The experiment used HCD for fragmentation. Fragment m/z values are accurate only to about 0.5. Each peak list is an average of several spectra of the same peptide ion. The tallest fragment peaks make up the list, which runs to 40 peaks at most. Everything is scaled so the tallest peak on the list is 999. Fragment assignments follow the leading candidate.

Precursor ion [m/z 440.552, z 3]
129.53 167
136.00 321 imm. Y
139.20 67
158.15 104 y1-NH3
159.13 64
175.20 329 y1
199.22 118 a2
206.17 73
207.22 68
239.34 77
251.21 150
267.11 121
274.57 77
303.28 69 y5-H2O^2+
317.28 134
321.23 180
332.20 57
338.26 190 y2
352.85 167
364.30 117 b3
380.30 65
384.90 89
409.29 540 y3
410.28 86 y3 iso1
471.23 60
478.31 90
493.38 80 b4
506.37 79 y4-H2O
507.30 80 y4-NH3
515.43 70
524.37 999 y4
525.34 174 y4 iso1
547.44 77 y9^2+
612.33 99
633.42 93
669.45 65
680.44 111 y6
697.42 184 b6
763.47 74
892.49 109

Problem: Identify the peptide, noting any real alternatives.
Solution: LLHEM[Oxidation]GVDAYR
Reliability: near certain
Other candidates: none

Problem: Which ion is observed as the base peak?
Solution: m/z 524.37, ion y4, the last 4 residues (DAYR), charge 1+.

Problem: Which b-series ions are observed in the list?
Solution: b3, b4 and b6.

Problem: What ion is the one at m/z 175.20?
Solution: Peak at m/z 175.20, assigned y1: the last residue (R), charge 1+.

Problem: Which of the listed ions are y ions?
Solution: y1, y2, y3, y4, y6 and y9.